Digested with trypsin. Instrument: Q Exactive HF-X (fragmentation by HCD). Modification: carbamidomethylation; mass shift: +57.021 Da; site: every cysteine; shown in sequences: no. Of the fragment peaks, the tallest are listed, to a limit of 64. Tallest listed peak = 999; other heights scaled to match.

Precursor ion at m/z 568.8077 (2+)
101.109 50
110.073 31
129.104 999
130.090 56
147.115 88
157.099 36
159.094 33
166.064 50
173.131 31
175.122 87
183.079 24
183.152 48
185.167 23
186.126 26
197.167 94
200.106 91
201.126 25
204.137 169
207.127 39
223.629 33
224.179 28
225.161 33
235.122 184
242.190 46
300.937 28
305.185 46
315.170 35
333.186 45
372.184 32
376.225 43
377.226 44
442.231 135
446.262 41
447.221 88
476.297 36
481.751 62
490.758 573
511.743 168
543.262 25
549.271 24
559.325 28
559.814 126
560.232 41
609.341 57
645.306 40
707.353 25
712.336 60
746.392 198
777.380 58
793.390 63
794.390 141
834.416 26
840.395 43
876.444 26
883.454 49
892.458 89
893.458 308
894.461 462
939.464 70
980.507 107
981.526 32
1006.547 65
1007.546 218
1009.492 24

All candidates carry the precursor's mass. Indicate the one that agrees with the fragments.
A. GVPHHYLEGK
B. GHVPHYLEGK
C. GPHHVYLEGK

A (GVPHHYLEGK). Matched b and y ions by option: 9 for A, 4 for B and 3 for C.

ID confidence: 0.99
Assignments: 101.109 = imm. K; 110.073 = imm. H; 129.104 = a2+; 130.090 = y1-NH3+; 147.115 = y1+; 157.099 = b2+; 186.126 = y2-H2O+; 204.137 = y2+; 207.127 = int. PH-CO; 235.122 = int. PH; 315.170 = y3-H2O+; 372.184 = int. PHH; 442.231 = y7++; 446.262 = y4+; 481.751 = y8-H2O++; 490.758 = y8++; 543.262 = int. HYLE; 746.392 = y6+; 777.380 = int. PHHYLE; 883.454 = y7+; 980.507 = y8+